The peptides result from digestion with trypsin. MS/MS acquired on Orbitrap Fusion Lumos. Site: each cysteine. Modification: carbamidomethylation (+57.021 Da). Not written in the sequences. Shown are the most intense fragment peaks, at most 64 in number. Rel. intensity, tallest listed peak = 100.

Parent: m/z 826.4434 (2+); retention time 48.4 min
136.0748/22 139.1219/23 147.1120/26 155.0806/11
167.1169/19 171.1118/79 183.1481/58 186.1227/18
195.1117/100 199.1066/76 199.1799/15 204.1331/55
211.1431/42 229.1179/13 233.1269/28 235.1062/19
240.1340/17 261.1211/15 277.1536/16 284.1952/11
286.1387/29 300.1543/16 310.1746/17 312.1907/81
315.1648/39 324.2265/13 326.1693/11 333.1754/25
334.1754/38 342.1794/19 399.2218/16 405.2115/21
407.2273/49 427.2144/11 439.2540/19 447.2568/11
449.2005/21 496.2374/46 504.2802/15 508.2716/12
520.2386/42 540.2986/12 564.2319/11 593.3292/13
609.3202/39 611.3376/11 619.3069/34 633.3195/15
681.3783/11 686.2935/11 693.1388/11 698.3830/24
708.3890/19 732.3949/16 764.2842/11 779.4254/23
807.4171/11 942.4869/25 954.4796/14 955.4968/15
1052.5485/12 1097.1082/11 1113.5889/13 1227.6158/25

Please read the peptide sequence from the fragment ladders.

Given a precursor m/z of 826.4434 and a charge of 2+, the neutral mass equals 1650.872 Da.

y series, C-terminal end first, starting from the mass of water plus a proton (19.018):
y1 147.1120: +128.0942 = K
y2 204.1331: +57.0211 = G
y3 333.1754: +129.0423 = E
y4 496.2374: +163.0620 = Y
y5 609.3202: +113.0828 = L/I
y6 708.3890: +99.0688 = V
y7 779.4254: +71.0364 = A
y8 942.4869: +163.0615 = Y
y? 1227.6158: +285.1289 = a mass that would fit E + R, or V + W
The gap from the last y ion to the whole peptide (MH+) is 424.26, which corresponds to a gap, not read here

The b ions, taken from the N-terminus, build up from a proton (1.007):
b2 199.1066: +198.0993 = a mass that would fit P + T
b3 312.1907: +113.0841 = L/I
b5 540.2986: +228.1079 = a mass that would fit D + L/I, or E + V, or M + P
b6 611.3376: +71.0390 = A

Between the cleavages of b 312.1907 and y 1227.6158, by the precursor mass: 113.08 = L/I
Between the cleavages of b 540.2986 and y 1227.6158, by the precursor mass: 115.03 = D
Between the cleavages of b 611.3376 and y 942.4869, by the precursor mass: 99.06 = V

These singly charged ions give only part of the sequence: <gap 198.0993>LLDAVYAVLYEGK. Leu and Ile weigh the same, so both are written L.

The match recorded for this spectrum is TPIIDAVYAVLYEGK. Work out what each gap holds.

TP accounts for the 198.0993 gap (calc. 198.100).
The whole peptide comes to 1650.887 Da, against 1650.872 measured.

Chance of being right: 99%
Peak annotations: 312.19 -> b3 | 171.11 -> a2 | 199.11 -> b2 | 204.13 -> y2 | 496.24 -> y4 | 315.16 -> y3-H2O | 609.32 -> y5 | 334.18 -> internal AVY | 286.14 -> internal DAV | 147.11 -> y1 | 1227.62 -> y11 | 942.49 -> y8 | 333.18 -> y3 | 779.43 -> y7 | 136.07 -> immonium Y | 449.20 -> internal DAVY | 405.21 -> internal AVYA | 708.39 -> y6 | 439.25 -> internal PIID | 186.12 -> y2-H2O | 399.22 -> internal IDAV | 300.15 -> internal IDA | 324.23 -> internal PII | 593.33 -> b6-H2O | 540.30 -> b5 | 284.20 -> a3 | 611.34 -> b6 | 447.26 -> internal YAVL